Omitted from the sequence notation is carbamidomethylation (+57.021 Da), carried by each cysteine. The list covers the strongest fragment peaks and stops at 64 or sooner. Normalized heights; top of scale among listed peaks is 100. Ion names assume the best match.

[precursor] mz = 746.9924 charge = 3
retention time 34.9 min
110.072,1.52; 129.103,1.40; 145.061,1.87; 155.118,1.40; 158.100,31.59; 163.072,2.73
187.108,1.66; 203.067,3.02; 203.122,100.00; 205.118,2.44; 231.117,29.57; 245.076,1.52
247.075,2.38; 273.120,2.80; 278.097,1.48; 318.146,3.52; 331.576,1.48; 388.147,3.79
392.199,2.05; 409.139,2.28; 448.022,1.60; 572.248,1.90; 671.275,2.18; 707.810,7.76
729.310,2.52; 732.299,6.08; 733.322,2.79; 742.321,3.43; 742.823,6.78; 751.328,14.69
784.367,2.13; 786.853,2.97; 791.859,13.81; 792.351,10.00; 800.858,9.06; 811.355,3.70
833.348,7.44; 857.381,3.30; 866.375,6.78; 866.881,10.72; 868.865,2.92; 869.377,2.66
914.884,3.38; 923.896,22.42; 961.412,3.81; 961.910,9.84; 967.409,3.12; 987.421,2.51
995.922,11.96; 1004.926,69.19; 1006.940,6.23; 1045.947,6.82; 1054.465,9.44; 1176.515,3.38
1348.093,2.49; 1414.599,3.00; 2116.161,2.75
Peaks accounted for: 163.072 is y(2), 278.097 is y(3), 409.139 is y(4), 732.299 is y(7), 833.348 is y(8), 811.355 is y(15)++, 868.865 is y(16)++, 961.412 is y(18)++, 1004.926 is y(19)++, 1054.465 is y(20)++, 231.117 is b(2), 318.146 is b(3), 866.375 is b(16)++, 145.061 is y(2)-H2O, 923.896 is y(17)-H2O++, 995.922 is y(19)-H2O++, 1045.947 is y(20)-NH3++, 857.381 is b(16)-H2O++, 203.122 is a(2), 187.108 is int. VS, 203.067 is int. SD, 245.076 is int. DE, 247.075 is int. MD, 273.120 is int. SGQ, 388.147 is int. SGQD, 110.072 is immonium H, 866.881 is b(16)++ isotope
Candidate: MVSGQDESSDKEITHSVMDSG (prob. 99%)
Precursor error: +6.1 ppm; Species: Homo sapiens; Precursor neutral mass: 2237.955 Da

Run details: The sample was obtained from Homo sapiens. Tandem mass spectra were obtained by HCD.